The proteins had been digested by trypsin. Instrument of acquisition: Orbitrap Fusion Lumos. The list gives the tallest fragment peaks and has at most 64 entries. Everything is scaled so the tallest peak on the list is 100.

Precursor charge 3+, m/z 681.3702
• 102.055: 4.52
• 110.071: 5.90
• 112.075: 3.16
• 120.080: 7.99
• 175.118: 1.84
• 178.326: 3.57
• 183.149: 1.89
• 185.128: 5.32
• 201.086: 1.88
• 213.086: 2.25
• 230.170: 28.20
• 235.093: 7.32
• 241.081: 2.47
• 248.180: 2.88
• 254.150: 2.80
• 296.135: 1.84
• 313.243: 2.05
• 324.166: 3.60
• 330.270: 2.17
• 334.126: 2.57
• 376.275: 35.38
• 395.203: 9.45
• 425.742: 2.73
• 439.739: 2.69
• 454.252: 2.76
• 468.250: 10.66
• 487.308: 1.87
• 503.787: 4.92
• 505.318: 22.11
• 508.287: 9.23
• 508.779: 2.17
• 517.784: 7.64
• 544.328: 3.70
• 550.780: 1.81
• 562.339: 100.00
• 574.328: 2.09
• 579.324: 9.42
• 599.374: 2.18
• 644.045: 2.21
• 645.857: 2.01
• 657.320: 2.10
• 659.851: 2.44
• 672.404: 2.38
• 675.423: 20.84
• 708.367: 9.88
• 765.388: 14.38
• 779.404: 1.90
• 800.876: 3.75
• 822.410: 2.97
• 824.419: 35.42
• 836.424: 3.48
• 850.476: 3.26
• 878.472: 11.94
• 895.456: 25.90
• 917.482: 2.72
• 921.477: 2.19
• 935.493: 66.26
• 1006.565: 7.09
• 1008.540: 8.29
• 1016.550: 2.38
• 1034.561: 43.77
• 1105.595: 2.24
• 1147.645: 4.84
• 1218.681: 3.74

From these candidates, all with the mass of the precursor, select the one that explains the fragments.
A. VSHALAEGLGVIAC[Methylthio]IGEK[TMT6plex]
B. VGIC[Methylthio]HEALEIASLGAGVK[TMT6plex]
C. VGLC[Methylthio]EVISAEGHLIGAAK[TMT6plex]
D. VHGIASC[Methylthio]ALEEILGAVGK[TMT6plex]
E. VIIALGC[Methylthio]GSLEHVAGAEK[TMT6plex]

It's A: VSHALAEGLGVIAC[Methylthio]IGEK[TMT6plex].

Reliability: 99%
Interpreted peaks:
mz,ion
102.055,immonium E
110.071,immonium H
185.128,internal AL
201.086,internal AE
230.170,cleaved tag
296.135,internal SHA
324.166,b3
334.126,internal IAC[Methylthio]
376.275,y1
395.203,b4
439.739,b9++
468.250,b10++
487.308,y2-H2O
505.318,y2
508.287,b5
508.779,b11-H2O++
517.784,b11++
544.328,y3-H2O
562.339,y3
574.328,b12++
579.324,b6
675.423,y4
708.367,b7
765.388,b8
824.419,y5
850.476,a9
878.472,b9
895.456,y6
917.482,b10-H2O
935.493,b10
1006.565,a11
1008.540,y7
1016.550,b11-H2O
1034.561,b11
1147.645,b12
1218.681,b13